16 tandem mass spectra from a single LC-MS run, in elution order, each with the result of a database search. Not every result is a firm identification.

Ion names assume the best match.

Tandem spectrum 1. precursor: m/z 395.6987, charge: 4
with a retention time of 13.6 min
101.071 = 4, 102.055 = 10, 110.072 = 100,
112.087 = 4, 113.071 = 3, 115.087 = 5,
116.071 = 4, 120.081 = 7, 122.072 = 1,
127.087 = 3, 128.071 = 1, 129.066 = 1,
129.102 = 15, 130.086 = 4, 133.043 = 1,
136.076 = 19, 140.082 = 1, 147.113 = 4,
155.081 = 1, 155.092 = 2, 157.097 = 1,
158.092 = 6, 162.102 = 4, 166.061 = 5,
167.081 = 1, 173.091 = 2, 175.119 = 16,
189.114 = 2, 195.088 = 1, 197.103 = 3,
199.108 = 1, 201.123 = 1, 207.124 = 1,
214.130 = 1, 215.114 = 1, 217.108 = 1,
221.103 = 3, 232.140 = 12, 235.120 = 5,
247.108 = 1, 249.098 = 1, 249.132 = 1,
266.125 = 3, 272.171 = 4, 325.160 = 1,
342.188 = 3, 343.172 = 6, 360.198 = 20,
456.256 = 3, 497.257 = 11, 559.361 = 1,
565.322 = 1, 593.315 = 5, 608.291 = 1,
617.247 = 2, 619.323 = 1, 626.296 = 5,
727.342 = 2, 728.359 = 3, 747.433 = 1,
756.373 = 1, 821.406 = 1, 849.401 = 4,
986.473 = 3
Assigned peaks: 101.071 immonium Q; 102.055 immonium E; 110.072 immonium H; 112.087 immonium R-NH3; 136.076 immonium Y; 158.092 y1-NH3; 175.119 y1; 195.088 int HG; 207.124 a2; 214.130 y2-H2O; 215.114 y2-NH3; 217.108 b2-H2O; 232.140 y2; 235.120 b2; 249.132 y4^2; 266.125 int HQ; 342.188 y3-H2O; 343.172 y3-NH3; 360.198 y3; 456.256 int GRLE; 497.257 y4; 608.291 y5-H2O; 626.296 y5; 727.342 y6
Shortlist:
  PHGRLEYTEHQGR, firm, 99%
Elemental formula: C67H102N24O21
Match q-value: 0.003
Organism: Homo sapiens
Measured neutral mass: 1578.766 Da
Peptide ends: one end was not made by the enzyme
Residues the ladder does not order: P1-H2, G3-Y7

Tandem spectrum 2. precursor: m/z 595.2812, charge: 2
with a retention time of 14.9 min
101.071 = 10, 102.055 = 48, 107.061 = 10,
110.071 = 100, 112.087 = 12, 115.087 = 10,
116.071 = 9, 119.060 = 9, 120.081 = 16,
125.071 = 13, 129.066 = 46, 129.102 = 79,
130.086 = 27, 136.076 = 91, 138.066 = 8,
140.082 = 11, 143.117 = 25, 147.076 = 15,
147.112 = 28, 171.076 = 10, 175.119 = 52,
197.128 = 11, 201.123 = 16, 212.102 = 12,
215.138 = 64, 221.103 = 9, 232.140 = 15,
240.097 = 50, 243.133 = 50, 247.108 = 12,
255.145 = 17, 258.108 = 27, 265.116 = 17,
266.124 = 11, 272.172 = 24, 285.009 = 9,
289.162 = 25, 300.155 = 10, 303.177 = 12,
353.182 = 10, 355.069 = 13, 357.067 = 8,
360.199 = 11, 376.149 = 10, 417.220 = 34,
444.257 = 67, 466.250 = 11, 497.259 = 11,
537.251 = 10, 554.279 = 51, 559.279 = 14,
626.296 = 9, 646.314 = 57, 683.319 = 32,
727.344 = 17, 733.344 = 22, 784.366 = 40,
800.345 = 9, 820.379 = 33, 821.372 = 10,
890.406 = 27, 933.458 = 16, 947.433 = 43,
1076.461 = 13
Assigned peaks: 101.071 immonium Q; 102.055 immonium E; 110.071 immonium H; 112.087 immonium R-NH3; 136.076 immonium Y; 175.119 y1; 215.138 a2; 232.140 y2; 243.133 b2; 360.199 y3; 537.251 y4-NH3; 554.279 y4; 683.319 y5; 784.366 y6; 947.433 y7; 1076.461 y8
Shortlist:
  LEYTEH(+57.02)QGR, fair, 65%
Measured neutral mass: 1188.548 Da

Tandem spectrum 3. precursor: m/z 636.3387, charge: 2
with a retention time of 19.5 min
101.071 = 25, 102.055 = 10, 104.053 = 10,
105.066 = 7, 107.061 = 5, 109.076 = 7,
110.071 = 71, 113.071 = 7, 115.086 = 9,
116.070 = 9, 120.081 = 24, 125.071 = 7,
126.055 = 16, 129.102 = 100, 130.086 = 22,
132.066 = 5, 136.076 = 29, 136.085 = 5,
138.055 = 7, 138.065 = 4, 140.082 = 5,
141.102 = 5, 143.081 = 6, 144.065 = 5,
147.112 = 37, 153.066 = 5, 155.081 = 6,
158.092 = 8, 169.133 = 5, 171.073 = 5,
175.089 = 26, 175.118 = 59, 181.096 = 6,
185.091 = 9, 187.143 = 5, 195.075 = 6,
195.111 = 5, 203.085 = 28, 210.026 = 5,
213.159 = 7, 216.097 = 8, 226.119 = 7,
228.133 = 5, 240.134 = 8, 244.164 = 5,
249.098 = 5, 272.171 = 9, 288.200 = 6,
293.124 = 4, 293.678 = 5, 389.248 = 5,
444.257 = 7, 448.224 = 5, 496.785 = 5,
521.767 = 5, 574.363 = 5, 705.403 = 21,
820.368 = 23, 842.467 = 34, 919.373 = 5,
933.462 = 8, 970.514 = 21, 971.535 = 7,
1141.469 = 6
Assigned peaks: 101.071 immonium Q; 104.053 immonium M; 110.071 immonium H; 158.092 y1-NH3; 175.089 a2; 175.118 y1; 203.085 b2; 288.200 y2; 389.248 y3; 574.363 y4; 705.403 y5; 842.467 y6; 970.514 y7
Shortlist:
  MAVQHMK(+57.02)TLR, fair, 75%
Measured neutral mass: 1270.663 Da

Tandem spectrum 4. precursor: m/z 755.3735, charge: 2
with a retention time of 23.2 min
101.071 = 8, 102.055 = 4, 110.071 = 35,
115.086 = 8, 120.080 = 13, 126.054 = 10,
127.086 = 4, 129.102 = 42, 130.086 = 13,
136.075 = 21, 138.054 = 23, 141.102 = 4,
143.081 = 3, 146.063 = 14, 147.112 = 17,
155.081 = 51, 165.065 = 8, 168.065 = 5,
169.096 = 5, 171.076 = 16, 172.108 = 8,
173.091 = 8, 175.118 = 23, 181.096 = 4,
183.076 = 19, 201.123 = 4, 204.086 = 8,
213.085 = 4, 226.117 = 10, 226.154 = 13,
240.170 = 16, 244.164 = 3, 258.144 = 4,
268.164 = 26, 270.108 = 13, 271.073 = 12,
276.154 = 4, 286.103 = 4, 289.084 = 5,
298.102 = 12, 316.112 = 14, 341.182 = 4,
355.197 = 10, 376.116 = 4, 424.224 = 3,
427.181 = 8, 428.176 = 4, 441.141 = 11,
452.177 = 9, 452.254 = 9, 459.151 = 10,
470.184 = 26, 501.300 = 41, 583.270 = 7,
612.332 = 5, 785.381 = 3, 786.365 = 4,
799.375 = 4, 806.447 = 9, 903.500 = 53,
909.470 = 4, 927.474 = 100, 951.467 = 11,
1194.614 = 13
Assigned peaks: 102.055 immonium E; 129.102 y1-H2O; 130.086 y1-NH3; 147.112 y1; 173.091 a2; 183.076 b2-H2O; 258.144 y2-H2O; 268.164 int PGL; 270.108 int DPG; 276.154 y2; 298.102 b3-H2O; 316.112 b3; 355.197 int EPK; 427.181 int PAEE; 452.177 b5-H2O; 470.184 b5; 501.300 y4; 583.270 b6; 612.332 y5-H2O; 909.470 y8-H2O; 927.474 y8
Shortlist:
  (+42.01)-ASDPGLPAEEPKEK, tentative, 40%
Measured neutral mass: 1508.732 Da

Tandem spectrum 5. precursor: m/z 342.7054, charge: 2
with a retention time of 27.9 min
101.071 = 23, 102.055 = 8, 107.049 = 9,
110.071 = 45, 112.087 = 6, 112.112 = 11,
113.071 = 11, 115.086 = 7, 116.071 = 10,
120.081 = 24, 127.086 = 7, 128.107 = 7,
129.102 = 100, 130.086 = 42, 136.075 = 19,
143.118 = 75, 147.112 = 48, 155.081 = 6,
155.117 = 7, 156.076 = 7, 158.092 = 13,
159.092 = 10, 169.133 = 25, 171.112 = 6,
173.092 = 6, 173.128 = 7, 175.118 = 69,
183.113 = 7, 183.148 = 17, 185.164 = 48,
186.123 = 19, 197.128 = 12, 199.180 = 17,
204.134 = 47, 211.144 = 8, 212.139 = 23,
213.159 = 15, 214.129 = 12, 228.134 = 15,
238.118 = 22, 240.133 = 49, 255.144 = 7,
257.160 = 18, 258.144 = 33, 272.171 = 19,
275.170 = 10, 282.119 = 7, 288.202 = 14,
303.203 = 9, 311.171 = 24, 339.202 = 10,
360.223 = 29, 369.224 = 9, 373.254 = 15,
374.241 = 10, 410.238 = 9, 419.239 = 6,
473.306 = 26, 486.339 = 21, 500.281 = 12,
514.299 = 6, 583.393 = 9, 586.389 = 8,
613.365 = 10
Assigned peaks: nothing assigned
Shortlist: no reliable match
Measured neutral mass: 683.396 Da

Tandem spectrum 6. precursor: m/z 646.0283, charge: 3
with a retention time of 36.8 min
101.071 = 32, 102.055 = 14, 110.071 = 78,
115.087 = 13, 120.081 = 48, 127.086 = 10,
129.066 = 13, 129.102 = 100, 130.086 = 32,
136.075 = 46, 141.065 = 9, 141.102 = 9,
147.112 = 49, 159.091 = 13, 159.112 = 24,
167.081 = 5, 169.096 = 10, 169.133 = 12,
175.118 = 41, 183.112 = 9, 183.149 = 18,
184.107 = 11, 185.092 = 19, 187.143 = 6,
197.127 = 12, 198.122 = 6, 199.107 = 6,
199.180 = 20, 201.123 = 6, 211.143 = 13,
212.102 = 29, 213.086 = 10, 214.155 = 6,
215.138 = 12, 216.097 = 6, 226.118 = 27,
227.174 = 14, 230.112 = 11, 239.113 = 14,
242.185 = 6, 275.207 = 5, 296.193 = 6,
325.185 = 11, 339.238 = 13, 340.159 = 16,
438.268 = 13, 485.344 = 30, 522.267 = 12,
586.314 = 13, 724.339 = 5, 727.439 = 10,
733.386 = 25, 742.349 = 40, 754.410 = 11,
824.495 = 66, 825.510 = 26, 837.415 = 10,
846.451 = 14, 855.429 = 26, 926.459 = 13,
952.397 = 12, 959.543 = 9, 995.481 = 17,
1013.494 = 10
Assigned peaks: 101.071 immonium Q; 110.071 immonium H; 129.102 y1-H2O; 130.086 y1-NH3; 136.075 immonium Y; 147.112 y1; 167.081 b2-H2O; 185.092 b2; 275.207 y2; 339.238 int PLK; 340.159 int PNQ; 485.344 y4; 522.267 b5; 724.339 b7-H2O; 727.439 y6; 742.349 b7; 824.495 y7; 837.415 b8-H2O; 855.429 b8; 926.459 b9; 995.481 b10-H2O; 1013.494 b10
Shortlist:
  (+42.01)-AAVHTYGIASVPNQPLKK, fair, 80%
Measured neutral mass: 1935.063 Da

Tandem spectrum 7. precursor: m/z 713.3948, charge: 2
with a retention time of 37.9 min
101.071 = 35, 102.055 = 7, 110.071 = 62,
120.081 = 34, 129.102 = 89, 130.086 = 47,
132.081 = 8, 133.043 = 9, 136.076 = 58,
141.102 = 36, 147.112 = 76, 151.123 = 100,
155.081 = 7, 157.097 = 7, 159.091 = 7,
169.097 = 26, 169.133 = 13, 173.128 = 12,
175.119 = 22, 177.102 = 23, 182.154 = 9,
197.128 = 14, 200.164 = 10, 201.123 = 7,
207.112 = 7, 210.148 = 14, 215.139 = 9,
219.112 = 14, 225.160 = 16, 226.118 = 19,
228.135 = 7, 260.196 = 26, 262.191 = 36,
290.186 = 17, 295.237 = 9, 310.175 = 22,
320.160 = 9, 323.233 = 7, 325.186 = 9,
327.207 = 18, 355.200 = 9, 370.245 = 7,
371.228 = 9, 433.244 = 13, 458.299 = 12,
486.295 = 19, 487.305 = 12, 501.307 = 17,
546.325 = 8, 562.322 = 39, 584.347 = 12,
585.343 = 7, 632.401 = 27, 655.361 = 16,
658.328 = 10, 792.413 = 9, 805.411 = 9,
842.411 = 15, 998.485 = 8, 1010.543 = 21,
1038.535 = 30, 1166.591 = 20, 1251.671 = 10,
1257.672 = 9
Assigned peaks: 101.071 immonium Q; 102.055 immonium E; 120.081 immonium F; 129.102 y1-H2O; 130.086 y1-NH3; 141.102 a2; 147.112 y1; 169.097 b2; 226.118 b3; 260.196 y2; 325.186 int PVQ; 370.245 y3-H2O; 371.228 y3-NH3; 658.328 b6; 842.411 b8; 1010.543 a10; 1038.535 b10; 1166.591 b11
Shortlist:
  (+26.02)-AAGFERPSPVQLK, fair, 80%
Measured neutral mass: 1424.775 Da

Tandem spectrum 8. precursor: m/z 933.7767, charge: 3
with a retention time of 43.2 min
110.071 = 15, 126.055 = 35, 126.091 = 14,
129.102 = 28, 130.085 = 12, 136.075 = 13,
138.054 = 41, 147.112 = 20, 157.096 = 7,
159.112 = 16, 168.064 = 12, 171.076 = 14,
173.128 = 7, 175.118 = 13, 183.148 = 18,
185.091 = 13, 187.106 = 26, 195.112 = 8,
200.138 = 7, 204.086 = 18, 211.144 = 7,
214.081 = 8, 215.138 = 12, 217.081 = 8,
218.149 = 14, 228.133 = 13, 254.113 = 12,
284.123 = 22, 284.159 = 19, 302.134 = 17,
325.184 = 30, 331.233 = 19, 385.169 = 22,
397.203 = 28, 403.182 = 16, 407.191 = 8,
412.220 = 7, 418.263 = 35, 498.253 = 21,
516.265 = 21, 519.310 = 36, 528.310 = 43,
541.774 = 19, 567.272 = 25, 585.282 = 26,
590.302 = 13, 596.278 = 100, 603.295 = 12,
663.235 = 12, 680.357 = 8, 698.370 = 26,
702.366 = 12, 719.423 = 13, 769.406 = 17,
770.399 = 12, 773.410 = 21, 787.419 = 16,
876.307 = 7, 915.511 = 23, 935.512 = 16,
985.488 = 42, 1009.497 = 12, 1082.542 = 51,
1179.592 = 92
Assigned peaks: 126.091 immonium K(ac)-NH3; 129.102 y1-H2O; 130.085 y1-NH3; 147.112 y1; 159.112 y2^2; 214.081 b3-H2O; 284.123 int PDA; 325.184 int PLN; 407.191 int PPPD; 528.310 y5; 541.774 y11^2; 590.302 y12^2; 663.235 b7; 702.366 y7; 773.410 y8; 876.307 b10-H2O; 985.488 y10; 1082.542 y11; 1179.592 y12
Shortlist:
  GSSPSSC(+57.02)GSSPLNITSTPPPDASSPGGK(+42.01)K, tentative, 40%
Measured neutral mass: 2798.308 Da

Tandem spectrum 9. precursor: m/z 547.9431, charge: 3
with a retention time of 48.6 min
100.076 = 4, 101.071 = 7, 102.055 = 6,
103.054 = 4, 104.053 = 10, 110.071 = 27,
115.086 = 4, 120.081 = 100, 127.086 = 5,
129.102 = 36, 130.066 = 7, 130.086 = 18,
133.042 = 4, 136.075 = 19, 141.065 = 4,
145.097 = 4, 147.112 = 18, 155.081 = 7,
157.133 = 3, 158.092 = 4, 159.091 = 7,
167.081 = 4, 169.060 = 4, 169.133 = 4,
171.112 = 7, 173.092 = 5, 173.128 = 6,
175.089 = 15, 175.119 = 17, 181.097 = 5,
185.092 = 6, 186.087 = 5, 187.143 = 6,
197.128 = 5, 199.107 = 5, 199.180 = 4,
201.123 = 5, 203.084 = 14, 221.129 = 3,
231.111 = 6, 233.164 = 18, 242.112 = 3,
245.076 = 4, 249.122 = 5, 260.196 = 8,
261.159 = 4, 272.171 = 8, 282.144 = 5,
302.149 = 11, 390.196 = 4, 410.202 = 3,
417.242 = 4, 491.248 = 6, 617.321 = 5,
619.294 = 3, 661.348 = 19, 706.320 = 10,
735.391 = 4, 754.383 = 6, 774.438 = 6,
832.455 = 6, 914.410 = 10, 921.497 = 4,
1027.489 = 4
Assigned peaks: 102.055 immonium E; 104.053 immonium M; 110.071 immonium H; 133.042 immonium C(cam); 158.092 y1-NH3; 175.089 a2; 175.119 y1; 203.084 b2; 417.242 y3; 617.321 y5; 754.383 y6; 914.410 y7; 1027.489 y8
Shortlist:
  MALPTTIC(+57.02)HAELER, good, 90%
Elemental formula: C69H116N20O22S2
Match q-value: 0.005
Organism: Homo sapiens
Measured neutral mass: 1640.807 Da
Peptide ends: one end was not made by the enzyme
Residues the ladder does not order: M1-A2, L3-T6, A10-E11, L12-E13

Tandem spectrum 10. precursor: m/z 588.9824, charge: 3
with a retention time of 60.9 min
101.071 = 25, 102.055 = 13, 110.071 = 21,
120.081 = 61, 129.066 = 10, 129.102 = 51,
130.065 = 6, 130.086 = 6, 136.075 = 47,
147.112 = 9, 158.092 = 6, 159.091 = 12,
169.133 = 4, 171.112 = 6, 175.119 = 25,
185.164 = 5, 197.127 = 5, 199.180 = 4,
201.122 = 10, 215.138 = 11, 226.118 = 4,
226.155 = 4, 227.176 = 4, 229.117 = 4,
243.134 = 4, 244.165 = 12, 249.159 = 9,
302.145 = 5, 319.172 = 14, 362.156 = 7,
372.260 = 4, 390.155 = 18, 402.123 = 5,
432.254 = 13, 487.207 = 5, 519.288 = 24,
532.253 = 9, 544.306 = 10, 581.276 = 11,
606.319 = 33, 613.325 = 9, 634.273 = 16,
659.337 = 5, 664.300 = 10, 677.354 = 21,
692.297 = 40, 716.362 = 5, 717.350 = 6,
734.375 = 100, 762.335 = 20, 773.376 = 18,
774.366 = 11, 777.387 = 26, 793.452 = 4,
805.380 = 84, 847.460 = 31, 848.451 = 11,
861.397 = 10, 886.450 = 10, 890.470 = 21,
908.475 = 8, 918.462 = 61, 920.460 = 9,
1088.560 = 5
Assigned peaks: 101.071 int GA-CO; 129.066 int GA; 136.075 immonium Y; 158.092 y1-NH3; 171.112 int LG; 175.119 y1; 199.180 int LL-CO; 201.122 int SL; 227.176 int LL; 302.145 y3-NH3; 319.172 y3; 432.254 y4; 519.288 y5; 606.319 y6; 659.337 y7-H2O; 664.300 a6; 677.354 y7; 692.297 b6; 716.362 y8-H2O; 717.350 y8-NH3; 734.375 y8; 777.387 a7; 805.380 b7; 847.460 y9; 890.470 a8; 918.462 b8; 1088.560 b10
Shortlist:
  (+42.01)-YRSDGALLLGASSLSGR, fair, 70%
Measured neutral mass: 1763.925 Da

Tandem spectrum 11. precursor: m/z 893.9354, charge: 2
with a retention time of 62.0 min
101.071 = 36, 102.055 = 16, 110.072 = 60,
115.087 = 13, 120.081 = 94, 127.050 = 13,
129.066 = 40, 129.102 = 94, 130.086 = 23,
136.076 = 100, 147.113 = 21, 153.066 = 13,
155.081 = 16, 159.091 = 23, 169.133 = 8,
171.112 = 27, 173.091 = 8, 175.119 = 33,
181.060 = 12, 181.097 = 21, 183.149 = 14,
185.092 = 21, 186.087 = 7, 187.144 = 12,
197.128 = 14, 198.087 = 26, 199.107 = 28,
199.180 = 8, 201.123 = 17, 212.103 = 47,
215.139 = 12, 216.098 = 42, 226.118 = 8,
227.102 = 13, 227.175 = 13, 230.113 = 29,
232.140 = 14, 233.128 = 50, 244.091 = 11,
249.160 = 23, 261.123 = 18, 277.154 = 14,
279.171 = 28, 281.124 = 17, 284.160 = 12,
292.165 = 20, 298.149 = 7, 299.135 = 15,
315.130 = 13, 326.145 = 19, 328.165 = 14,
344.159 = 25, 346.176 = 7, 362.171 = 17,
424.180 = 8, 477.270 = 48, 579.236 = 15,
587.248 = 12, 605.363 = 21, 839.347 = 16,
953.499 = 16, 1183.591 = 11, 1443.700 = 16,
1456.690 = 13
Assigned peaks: 101.071 a2; 102.055 immonium E; 120.081 immonium F; 129.066 b2; 136.076 immonium Y; 212.103 b3-H2O; 230.113 b3; 279.171 y2; 315.130 int EAN; 326.145 b4-H2O; 328.165 int PTF-H2O; 344.159 b4; 346.176 int PTF; 362.171 int PYT; 424.180 b5-NH3; 477.270 y4; 587.248 b6-NH3; 605.363 y5; 953.499 y8; 1183.591 y10; 1443.700 y12
Shortlist:
  GATNPYTEANYKPTFL, firm, 99%
Elemental formula: C82H119N19O26
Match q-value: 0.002
Organism: Homo sapiens
Measured neutral mass: 1785.856 Da
Peptide ends: one end was not made by the enzyme
Residues the ladder does not order: G1-A2, P5-Y6, T7-E8, A9-Y11, P13-T14, F15-L16

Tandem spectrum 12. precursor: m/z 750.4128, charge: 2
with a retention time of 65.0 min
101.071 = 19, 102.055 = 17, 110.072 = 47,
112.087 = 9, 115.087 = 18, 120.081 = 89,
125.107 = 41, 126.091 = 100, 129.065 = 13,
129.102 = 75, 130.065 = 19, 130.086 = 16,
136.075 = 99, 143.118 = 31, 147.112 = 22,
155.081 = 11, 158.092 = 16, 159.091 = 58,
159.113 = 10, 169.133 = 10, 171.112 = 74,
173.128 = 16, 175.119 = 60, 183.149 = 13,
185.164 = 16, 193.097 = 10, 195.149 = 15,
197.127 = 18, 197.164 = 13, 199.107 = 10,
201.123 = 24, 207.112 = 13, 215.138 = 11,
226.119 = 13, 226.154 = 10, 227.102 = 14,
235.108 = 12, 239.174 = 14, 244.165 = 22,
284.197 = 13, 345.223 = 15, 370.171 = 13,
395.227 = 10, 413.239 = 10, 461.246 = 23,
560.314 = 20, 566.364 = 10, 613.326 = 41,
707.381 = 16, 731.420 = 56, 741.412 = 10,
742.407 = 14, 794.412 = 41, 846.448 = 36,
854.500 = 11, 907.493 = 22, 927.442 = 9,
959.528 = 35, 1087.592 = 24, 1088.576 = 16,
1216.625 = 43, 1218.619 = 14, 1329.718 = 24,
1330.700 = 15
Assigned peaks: 101.071 immonium Q; 102.055 immonium E; 112.087 immonium R-NH3; 143.118 a1; 158.092 y1-NH3; 159.091 immonium W; 171.112 b1; 175.119 y1; 284.197 b2; 345.223 y3; 395.227 b3-H2O; 413.239 b3; 731.420 y6; 741.412 p-H2O^2; 846.448 y7; 959.528 y8; 1087.592 y9; 1216.625 y10; 1329.718 y11
Shortlist:
  (+42.01)-KLEQLDWTVGLR, good, 85%
Elemental formula: C68H110N18O20
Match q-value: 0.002
Organism: Homo sapiens
Measured neutral mass: 1498.811 Da
Residues the ladder does not order: W7-V9, G10-L11

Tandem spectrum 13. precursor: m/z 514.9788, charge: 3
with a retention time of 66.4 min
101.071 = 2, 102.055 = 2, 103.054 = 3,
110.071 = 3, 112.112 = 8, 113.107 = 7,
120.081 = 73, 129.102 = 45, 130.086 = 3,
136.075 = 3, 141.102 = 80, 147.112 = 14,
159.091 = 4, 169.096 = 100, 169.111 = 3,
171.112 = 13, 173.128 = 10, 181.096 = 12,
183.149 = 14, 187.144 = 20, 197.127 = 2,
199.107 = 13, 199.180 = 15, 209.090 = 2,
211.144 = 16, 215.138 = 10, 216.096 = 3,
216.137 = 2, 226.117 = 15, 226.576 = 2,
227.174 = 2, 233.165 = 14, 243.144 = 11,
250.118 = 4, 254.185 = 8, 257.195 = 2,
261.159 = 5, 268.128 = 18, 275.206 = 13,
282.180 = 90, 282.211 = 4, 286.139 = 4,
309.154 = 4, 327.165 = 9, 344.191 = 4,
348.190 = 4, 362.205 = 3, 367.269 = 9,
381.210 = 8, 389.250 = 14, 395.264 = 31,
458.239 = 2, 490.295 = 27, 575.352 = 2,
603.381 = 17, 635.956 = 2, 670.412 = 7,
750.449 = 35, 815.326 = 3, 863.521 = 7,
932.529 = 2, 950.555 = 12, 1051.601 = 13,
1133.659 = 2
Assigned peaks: 120.081 immonium F; 129.102 y1-H2O; 130.086 y1-NH3; 141.102 a2; 147.112 y1; 169.096 b2; 171.112 int PT-CO; 181.096 int PT-H2O; 183.149 int LP-CO; 187.144 int LT-CO; 197.127 int LT-H2O; 199.107 int PT; 199.180 int IL-CO; 211.144 int LP; 215.138 int LT; 216.096 int TN; 227.174 int IL; 233.165 int IF-CO; 243.144 int NK; 254.185 a3; 257.195 y2-H2O; 261.159 int IF; 268.128 int PTS-H2O; 275.206 y2; 282.180 b3; 286.139 int PTS; 344.191 int TNK; 348.190 int SIF; 362.205 int FLT; 367.269 a4; 389.250 y3; 395.264 b4; 490.295 y4; 575.352 b6-H2O; 603.381 y5; 750.449 y6; 863.521 y7; 950.555 y8; 1051.601 y9
Shortlist:
  (+26.02)-AAILPTSIFLTNKK, good, 85%
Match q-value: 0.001
Organism: Homo sapiens
Measured neutral mass: 1541.915 Da
Residues the ladder does not order: A1-A2

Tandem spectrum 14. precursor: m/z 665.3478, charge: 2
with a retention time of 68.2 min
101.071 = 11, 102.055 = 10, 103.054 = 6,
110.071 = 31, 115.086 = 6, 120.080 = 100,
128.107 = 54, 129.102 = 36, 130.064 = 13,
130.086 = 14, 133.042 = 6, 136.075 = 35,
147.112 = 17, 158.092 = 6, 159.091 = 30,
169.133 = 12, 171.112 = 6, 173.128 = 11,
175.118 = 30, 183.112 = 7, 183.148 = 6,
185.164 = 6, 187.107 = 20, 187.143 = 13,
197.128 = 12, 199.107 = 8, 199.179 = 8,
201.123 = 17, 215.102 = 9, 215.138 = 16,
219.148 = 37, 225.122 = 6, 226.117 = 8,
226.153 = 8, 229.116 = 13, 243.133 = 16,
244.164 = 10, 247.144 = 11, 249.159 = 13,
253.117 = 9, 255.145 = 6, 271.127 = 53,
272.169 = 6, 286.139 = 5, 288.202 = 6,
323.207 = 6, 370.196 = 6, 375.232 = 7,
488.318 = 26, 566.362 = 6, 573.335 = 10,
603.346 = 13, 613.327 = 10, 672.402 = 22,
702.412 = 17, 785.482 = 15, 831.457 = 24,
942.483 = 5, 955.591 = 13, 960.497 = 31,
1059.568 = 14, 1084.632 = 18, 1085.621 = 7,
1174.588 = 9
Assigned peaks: 102.055 immonium E; 128.107 a1; 158.092 y1-NH3; 175.118 y1; 243.133 a2; 253.117 b2-H2O; 271.127 b2; 288.202 y2; 370.196 b3; 375.232 y3; 488.318 y4; 603.346 y5; 702.412 y6; 831.457 y7; 942.483 y8-H2O; 960.497 y8; 1059.568 y9; 1174.588 y10
Shortlist:
  (+42.01)-LDVEEVDLSLR, fair, 80%
Measured neutral mass: 1328.681 Da

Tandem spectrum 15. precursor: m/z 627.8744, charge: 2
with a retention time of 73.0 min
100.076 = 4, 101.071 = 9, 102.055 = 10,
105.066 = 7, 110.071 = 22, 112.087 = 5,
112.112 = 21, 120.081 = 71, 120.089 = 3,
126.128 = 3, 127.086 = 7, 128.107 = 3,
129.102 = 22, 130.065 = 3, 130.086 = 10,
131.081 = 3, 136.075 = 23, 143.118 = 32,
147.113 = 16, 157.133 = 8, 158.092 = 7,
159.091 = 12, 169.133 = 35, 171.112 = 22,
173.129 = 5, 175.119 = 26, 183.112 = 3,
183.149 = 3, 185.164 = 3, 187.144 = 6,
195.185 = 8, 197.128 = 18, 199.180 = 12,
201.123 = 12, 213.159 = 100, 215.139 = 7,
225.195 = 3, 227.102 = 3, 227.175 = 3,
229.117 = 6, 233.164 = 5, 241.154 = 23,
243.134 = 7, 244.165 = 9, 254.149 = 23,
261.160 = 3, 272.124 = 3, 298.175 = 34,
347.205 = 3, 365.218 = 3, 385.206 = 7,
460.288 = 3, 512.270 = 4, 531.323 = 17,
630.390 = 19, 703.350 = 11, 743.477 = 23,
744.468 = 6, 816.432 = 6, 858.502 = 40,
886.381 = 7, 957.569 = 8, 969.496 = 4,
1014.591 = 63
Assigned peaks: 100.076 a1; 112.087 immonium R-NH3; 143.118 int LG-CO; 158.092 y1-NH3; 171.112 int LG; 175.119 y1; 201.123 int DL-CO; 213.159 a2; 229.117 int DL; 241.154 b2; 272.124 int GVD; 298.175 b3; 347.205 y3; 385.206 int LGVD; 460.288 y4; 512.270 b5; 531.323 y5; 630.390 y6; 743.477 y7; 858.502 y8; 957.569 y9; 1014.591 y10
Shortlist:
  (+26.02)-TLGVDLVALATR, fair, 70%
Measured neutral mass: 1253.734 Da

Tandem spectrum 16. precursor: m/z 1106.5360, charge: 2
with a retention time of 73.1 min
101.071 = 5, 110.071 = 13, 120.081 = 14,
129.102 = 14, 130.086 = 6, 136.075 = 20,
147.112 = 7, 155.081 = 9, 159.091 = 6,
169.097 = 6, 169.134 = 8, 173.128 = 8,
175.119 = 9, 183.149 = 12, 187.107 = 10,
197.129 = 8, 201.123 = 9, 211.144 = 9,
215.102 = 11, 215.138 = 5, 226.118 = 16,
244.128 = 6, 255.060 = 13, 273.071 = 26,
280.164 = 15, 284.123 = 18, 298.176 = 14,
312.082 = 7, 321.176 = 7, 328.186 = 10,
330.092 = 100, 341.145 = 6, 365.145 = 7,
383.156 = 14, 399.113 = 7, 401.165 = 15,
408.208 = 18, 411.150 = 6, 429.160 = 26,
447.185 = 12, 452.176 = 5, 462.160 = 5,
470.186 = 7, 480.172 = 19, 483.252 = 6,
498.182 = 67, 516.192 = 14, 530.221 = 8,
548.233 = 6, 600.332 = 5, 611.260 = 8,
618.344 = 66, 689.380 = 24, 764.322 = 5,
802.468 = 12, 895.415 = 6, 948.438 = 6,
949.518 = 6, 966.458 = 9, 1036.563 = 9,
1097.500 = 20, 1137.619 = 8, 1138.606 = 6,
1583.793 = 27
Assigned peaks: 120.081 immonium F; 129.102 y1-H2O; 130.086 y1-NH3; 136.075 immonium Y; 147.112 y1; 155.081 int PG; 169.097 int AP; 173.128 int SI-CO; 183.149 int IP-CO; 187.107 int VS; 201.123 int SI; 211.144 int IP; 226.118 int GVS-H2O; 244.128 int GVS; 255.060 b2-H2O; 273.071 b2; 280.164 int SIP-H2O; 284.123 int PGE; 298.176 int SIP; 312.082 b3-H2O; 321.176 y3; 330.092 b3; 401.165 a4; 408.208 y4; 411.150 b4-H2O; 429.160 b4; 447.185 int PGEY; 498.182 b5-H2O; 516.192 b5; 548.233 int PGEYT; 600.332 y6-H2O; 611.260 b6-H2O; 618.344 y6; 689.380 y7; 802.468 y8; 1036.563 y10; 1137.619 y11; 1583.793 y15
Shortlist:
  (+42.01)-DDGVSIPGEYTSFLAPISSSK, good, 85%
Elemental formula: C98H150N22O36
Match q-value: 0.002
Organism: Homo sapiens
Measured neutral mass: 2211.057 Da
Residues the ladder does not order: D1-D2, P7-Y10, S12-F13, P16-I17

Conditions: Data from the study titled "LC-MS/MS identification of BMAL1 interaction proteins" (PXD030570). The sample derives from Homo sapiens. The sample was digested using trypsin. The fragmentation method was HCD, and the measurements were made on Q Exactive.